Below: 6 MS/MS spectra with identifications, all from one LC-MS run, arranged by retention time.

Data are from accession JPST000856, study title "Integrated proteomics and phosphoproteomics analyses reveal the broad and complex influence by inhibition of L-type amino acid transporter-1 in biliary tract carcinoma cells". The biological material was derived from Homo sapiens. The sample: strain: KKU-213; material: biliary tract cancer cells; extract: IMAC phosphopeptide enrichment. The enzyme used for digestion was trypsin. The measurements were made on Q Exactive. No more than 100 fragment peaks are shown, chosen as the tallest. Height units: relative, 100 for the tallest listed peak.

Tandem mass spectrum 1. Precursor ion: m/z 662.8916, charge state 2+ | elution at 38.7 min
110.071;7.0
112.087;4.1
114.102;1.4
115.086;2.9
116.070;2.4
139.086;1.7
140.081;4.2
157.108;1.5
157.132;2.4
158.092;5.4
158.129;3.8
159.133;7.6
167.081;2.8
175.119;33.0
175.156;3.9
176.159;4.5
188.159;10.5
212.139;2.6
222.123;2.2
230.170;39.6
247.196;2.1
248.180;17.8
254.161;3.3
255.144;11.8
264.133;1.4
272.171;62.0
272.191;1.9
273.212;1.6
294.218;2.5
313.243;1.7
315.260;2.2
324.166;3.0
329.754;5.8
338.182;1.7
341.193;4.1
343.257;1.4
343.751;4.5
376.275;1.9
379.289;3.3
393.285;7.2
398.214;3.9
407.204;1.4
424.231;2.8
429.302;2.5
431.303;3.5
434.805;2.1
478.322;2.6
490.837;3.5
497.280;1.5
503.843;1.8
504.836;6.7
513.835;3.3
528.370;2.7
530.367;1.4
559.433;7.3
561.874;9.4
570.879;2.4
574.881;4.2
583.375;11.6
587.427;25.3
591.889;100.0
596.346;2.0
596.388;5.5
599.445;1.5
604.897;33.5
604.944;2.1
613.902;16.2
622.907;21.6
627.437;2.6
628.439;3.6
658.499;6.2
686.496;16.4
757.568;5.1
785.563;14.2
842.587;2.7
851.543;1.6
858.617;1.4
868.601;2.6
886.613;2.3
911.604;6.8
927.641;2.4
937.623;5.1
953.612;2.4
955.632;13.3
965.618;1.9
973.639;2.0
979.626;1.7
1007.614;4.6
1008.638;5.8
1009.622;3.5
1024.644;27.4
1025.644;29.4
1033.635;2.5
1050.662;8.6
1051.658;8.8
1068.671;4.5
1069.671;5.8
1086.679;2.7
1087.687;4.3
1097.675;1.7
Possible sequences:
#1 [+229.1629]-K[+229.1629]VVTS[+79.9663]PR | firm
PTMs: a TMT 6/10/11-plex tag on the N-terminus, a TMT 6/10/11-plex tag on K1 and phosphorylation on S5
Bonds covered: 6 of 6
From protein: ATPase family AAA domain-containing protein 5 (ATAD5, Q96QE3)
Residues whose order the peaks leave open: none
Ion assignments: [(112.087, "imm R-NH3"), (157.108, "y1-H2O"), (158.092, "y1-NH3"), (175.119, "y1"), (230.170, "tag ion"), (254.161, "y2-H2O"), (255.144, "y2-NH3"), (272.171, "y2"), (341.193, "y3-H3PO4"), (434.805, "b4-H2O++"), (478.322, "b5-H3PO4++"), (559.433, "a1"), (587.427, "b1"), (613.902, "precursor-H3PO4++"), (658.499, "a2"), (686.496, "b2"), (757.568, "a3"), (785.563, "b3"), (858.617, "a4"), (868.601, "b4-H2O"), (886.613, "b4"), (955.632, "b5-H3PO4")]

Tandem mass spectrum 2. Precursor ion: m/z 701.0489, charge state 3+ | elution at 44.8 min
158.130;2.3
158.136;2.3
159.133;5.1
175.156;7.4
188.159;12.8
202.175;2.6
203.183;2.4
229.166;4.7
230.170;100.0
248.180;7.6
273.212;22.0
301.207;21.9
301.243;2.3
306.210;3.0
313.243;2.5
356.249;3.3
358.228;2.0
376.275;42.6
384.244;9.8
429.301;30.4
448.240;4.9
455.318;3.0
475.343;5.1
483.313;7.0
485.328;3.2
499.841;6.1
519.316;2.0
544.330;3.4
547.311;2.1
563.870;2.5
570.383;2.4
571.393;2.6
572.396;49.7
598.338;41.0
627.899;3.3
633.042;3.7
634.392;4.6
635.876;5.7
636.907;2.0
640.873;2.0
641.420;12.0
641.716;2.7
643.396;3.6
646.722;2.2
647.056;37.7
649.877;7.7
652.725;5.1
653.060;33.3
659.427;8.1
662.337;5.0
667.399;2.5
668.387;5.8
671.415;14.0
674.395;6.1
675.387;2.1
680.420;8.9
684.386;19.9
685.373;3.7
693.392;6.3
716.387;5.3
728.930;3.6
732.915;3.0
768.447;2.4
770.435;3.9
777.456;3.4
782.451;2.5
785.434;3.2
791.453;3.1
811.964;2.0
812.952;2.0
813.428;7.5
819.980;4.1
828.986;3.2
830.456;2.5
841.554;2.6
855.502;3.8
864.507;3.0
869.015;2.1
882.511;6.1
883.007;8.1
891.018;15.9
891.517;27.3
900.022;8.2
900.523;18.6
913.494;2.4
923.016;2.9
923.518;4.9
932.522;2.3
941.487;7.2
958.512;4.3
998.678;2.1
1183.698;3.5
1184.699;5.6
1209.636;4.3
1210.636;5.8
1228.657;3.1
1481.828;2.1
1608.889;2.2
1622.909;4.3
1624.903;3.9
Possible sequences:
#1 [+229.1629]-AM[+15.9949]VDSQQK[+229.1629]S[+79.9663]PVK[+229.1629] | firm
PTMs: a TMT 6/10/11-plex tag on the N-terminus, oxidation on M2, a TMT 6/10/11-plex tag on K8, phosphorylation on S9 and a TMT 6/10/11-plex tag on K12
Bonds covered: 7 of 11
From protein: Dystonin (DST, Q03001)
Residues whose order the peaks leave open: S5-S9
Ion assignments: [(230.170, "tag ion"), (273.212, "a1"), (301.207, "b1"), (376.275, "y1"), (384.244, "b2-CH4SO"), (448.240, "b2"), (475.343, "y2"), (483.313, "b3-CH4SO"), (499.841, "y5-H3PO4++"), (519.316, "a3"), (547.311, "b3"), (563.870, "y6-H3PO4++"), (572.396, "y3"), (598.338, "b4-CH4SO"), (627.899, "y7-H3PO4++"), (641.420, "y4-H3PO4"), (662.337, "b4"), (668.387, "precursor-H3PO4+++"), (671.415, "y8-H3PO4++"), (685.373, "b5-CH4SO"), (716.387, "b9-H3PO4++"), (728.930, "y9-H3PO4++"), (813.428, "b6-CH4SO"), (941.487, "b7-CH4SO"), (998.678, "y5-H3PO4")]

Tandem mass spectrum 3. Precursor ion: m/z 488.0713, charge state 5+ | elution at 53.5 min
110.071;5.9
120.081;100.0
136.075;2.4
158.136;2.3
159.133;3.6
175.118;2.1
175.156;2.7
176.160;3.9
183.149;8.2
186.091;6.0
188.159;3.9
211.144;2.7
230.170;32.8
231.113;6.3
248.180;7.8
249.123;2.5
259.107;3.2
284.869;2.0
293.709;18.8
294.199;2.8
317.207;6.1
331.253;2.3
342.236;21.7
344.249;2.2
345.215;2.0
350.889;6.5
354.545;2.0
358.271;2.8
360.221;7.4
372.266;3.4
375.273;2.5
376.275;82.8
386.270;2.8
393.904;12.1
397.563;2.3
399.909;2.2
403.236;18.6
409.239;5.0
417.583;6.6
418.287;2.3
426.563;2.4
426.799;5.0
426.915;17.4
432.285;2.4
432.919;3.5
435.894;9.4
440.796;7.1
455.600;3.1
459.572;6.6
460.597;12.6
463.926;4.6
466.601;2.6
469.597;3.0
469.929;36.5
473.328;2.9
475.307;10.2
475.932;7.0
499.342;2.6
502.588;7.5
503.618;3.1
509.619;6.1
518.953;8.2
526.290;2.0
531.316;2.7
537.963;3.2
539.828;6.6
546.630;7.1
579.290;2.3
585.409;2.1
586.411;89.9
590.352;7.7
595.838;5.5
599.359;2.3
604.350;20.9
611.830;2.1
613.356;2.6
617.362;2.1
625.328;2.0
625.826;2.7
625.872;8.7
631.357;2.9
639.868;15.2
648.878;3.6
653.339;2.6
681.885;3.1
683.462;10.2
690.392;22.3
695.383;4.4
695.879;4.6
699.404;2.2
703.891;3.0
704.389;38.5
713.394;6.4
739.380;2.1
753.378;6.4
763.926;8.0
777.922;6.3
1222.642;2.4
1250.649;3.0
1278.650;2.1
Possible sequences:
#1 [+229.1629]-RK[+229.1629]HS[+79.9663]EEAEFTPPLK[+229.1629] | firm
PTMs: a TMT 6/10/11-plex tag on the N-terminus, a TMT 6/10/11-plex tag on K2, phosphorylation on S4 and a TMT 6/10/11-plex tag on K14
Bonds covered: 9 of 13
From protein: DNA-directed RNA polymerase I subunit RPA43 (POLR1F, Q3B726)
Residues whose order the peaks leave open: S4-E6, F9-T10, P12-L13
Ion assignments: [(110.071, "imm H"), (120.081, "imm F"), (183.149, "internal PL-CO"), (211.144, "internal PL"), (230.170, "tag ion"), (231.113, "internal FT-H2O"), (249.123, "internal FT"), (293.709, "y3++"), (294.199, "b3+++"), (342.236, "y4++"), (372.266, "b2++"), (376.275, "y1"), (386.270, "b1"), (432.285, "b3-NH3++"), (435.894, "b6+++"), (440.796, "b3++"), (459.572, "b7+++"), (475.307, "b4-H3PO4++"), (502.588, "b8+++"), (539.828, "b5-H3PO4++"), (586.411, "y3"), (604.350, "b6-H3PO4++"), (639.868, "b7-H3PO4++"), (653.339, "b6++"), (683.462, "y4"), (704.389, "b8-H3PO4++"), (753.378, "b8++"), (777.922, "b9-H3PO4++")]

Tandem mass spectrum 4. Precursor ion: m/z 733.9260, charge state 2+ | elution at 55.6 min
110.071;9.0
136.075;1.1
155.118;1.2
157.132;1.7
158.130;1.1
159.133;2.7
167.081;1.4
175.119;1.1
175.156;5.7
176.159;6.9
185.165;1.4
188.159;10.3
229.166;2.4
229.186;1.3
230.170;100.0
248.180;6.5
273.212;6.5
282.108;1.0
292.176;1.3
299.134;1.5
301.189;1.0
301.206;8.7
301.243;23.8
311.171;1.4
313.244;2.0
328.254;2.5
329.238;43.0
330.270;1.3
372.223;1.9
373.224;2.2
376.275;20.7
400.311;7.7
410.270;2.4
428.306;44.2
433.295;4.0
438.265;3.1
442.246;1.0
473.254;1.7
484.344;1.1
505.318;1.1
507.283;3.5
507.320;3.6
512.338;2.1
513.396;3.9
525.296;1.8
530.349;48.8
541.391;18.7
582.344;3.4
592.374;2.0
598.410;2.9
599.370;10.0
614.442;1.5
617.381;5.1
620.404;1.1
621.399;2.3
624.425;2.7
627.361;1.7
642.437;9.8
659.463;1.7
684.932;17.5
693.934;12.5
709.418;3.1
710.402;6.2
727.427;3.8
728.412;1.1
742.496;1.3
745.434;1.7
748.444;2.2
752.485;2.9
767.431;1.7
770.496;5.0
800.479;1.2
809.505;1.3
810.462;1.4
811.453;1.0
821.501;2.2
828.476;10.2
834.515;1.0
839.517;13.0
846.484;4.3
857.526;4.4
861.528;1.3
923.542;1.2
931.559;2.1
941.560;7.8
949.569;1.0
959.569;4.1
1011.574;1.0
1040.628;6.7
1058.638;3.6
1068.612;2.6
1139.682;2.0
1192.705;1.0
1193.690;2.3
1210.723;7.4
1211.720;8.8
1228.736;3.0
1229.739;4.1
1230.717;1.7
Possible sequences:
#1 [+229.1629]-VVITQS[+79.9663]PGK[+229.1629] | good
#2 [+229.1629]-VVIT[+79.9663]QSPGK[+229.1629] | speculative
Positional isomers that this scan does not fully resolve.
PTMs: a TMT 6/10/11-plex tag on the N-terminus, phosphorylation on S6 and a TMT 6/10/11-plex tag on K9
Bonds covered: 8 of 8
Residues whose order the peaks leave open: none
Ion assignments, taking the likeliest candidate: [(230.170, "tag ion"), (301.243, "a1"), (329.238, "b1"), (376.275, "y1"), (400.311, "a2"), (428.306, "b2"), (433.295, "y2"), (512.338, "y3-H2O"), (513.396, "a3"), (530.349, "y3"), (541.391, "b3"), (599.370, "y4-H3PO4"), (614.442, "a4"), (624.425, "b4-H2O"), (642.437, "b4"), (684.932, "precursor-H3PO4++"), (727.427, "y5-H3PO4"), (742.496, "a5"), (752.485, "b5-H2O"), (770.496, "b5"), (828.476, "y6-H3PO4"), (839.517, "b6-H3PO4"), (941.560, "y7-H3PO4"), (1040.628, "y8-H3PO4")]

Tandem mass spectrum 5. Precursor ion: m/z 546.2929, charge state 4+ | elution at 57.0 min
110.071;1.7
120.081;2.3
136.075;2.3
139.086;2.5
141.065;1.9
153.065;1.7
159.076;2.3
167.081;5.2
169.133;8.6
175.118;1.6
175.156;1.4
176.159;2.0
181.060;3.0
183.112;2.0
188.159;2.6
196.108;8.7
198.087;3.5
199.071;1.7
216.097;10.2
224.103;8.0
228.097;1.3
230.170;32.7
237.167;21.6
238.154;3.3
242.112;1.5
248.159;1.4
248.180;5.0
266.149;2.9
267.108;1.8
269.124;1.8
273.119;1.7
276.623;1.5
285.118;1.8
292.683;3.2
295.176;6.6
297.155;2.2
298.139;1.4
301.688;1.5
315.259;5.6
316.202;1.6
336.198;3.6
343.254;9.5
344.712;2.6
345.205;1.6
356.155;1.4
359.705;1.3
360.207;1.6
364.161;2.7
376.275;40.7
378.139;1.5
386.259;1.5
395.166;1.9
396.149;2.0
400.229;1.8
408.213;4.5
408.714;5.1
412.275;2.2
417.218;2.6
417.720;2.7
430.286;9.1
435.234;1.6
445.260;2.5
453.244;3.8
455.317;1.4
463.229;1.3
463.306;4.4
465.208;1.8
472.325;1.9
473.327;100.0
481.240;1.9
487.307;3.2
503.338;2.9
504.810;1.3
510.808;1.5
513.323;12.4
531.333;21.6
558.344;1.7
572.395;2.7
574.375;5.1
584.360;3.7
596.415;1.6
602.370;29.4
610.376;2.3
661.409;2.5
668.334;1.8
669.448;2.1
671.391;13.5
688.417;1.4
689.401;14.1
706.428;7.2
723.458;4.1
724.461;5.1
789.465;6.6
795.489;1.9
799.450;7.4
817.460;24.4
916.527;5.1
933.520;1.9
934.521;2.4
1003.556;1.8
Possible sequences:
#1 [+229.1629]-ISTASQVSQGTGS[+79.9663]PVPK[+229.1629] | good
#2 [+229.1629]-ISTASQVSQGT[+79.9663]GSPVPK[+229.1629] | speculative
Positional isomers that this scan does not fully resolve.
PTMs: a TMT 6/10/11-plex tag on the N-terminus, phosphorylation on S13 and a TMT 6/10/11-plex tag on K17
Bonds covered: 12 of 16
From protein: YEATS domain-containing protein 2 (YEATS2, Q9ULM3)
Residues whose order the peaks leave open: Q9-S13
Ion assignments, taking the likeliest candidate: [(141.065, "internal AS-H2O"), (159.076, "internal AS"), (198.087, "internal SQ-H2O"), (216.097, "internal SQ"), (230.170, "tag ion"), (237.167, "y2++"), (273.119, "internal SQG"), (315.259, "a1"), (343.254, "b1"), (376.275, "y1"), (412.275, "b2-H2O"), (430.286, "b2"), (455.317, "y2-H2O"), (473.327, "y2"), (503.338, "a3"), (513.323, "b3-H2O"), (531.333, "b3"), (572.395, "y3"), (574.375, "a4"), (584.360, "b4-H2O"), (602.370, "b4"), (661.409, "a5"), (669.448, "y4"), (671.391, "b5-H2O"), (689.401, "b5"), (789.465, "a6"), (795.489, "y6-H3PO4"), (799.450, "b6-H2O"), (817.460, "b6"), (916.527, "b7"), (1003.556, "b8")]

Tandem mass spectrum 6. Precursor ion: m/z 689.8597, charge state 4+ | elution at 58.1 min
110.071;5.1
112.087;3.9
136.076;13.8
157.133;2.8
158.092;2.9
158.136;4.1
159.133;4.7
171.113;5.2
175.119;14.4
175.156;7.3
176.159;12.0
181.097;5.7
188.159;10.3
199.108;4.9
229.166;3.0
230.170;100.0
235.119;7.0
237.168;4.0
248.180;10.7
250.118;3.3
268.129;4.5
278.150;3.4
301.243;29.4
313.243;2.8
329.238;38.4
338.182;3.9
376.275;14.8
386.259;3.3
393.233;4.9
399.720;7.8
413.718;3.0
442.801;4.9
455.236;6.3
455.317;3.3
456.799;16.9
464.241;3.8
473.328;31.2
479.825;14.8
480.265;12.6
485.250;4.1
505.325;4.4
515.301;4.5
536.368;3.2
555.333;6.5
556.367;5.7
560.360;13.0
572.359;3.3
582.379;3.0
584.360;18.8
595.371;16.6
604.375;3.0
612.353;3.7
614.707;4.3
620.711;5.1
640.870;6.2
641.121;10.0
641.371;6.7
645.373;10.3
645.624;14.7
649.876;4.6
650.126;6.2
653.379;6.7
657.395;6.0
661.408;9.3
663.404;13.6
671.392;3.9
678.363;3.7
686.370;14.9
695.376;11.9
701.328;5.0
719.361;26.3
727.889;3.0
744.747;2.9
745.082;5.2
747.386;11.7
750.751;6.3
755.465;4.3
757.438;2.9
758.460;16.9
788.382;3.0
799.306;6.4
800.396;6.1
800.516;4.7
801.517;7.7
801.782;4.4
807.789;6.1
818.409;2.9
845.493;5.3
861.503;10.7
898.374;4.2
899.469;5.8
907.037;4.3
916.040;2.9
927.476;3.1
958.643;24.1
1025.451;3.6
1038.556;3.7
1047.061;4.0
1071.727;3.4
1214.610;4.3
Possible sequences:
#1 [+229.1629]-VPEK[+229.1629]PPT[+79.9663]PK[+229.1629]ES[+79.9663]PHFYR | firm
PTMs: a TMT 6/10/11-plex tag on the N-terminus, a TMT 6/10/11-plex tag on K4, phosphorylation on T7, a TMT 6/10/11-plex tag on K9 and phosphorylation on S11
Bonds covered: 8 of 15
From protein: Junctophilin-1 (JPH1, Q9HDC5)
Residues whose order the peaks leave open: P2-E3, P6-S11, P12-H13
Ion assignments: [(110.071, "imm H"), (112.087, "imm R-NH3"), (136.076, "imm Y"), (158.092, "y1-NH3"), (175.119, "y1"), (230.170, "tag ion"), (301.243, "a1"), (329.238, "b1"), (338.182, "y2"), (456.799, "b4++"), (485.250, "y3"), (505.325, "b5++"), (555.333, "b3"), (584.360, "internal PEK[+229.1629]"), (595.371, "b7-H3PO4++"), (686.370, "y9-H3PO4++"), (719.361, "y5"), (788.382, "y6-H3PO4")]